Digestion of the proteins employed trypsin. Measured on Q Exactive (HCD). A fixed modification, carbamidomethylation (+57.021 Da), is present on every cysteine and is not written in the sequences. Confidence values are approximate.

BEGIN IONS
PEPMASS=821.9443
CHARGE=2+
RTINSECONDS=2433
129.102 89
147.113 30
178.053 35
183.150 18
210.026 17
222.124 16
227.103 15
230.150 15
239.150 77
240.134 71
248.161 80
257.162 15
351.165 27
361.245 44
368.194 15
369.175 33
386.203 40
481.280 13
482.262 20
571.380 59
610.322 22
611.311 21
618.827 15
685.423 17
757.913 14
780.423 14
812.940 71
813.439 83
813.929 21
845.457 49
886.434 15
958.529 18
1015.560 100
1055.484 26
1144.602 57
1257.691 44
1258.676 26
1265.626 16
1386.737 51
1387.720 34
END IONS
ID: QKELEGICNPIITK, confident
PTMs: only the fixed ones | Calculated monoisotopic mass: 1641.8760 Da | Error: -1.2 ppm | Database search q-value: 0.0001 | Measured neutral mass: 1641.874 Da | Order not fixed by the main ion series: P10-I11
Ion assignments: 129.102 [y1-H2O], 147.113 [y1], 230.150 [y2-H2O], 239.150 [b2-H2O], 240.134 [b2-NH3], 248.161 [y2], 257.162 [b2], 361.245 [y3], 368.194 [b3-H2O], 369.175 [b3-NH3], 386.203 [b3], 481.280 [b4-H2O], 482.262 [b4-NH3], 571.380 [y5], 610.322 [b5-H2O], 685.423 [y6], 757.913 [y13++], 780.423 [b7-H2O], 812.940 [p-H2O++], 813.439 [p-NH3++], 845.457 [y7], 958.529 [y8], 1015.560 [y9], 1055.484 [b9-NH3], 1144.602 [y10], 1257.691 [y11], 1265.626 [b11-NH3], 1386.737 [y12]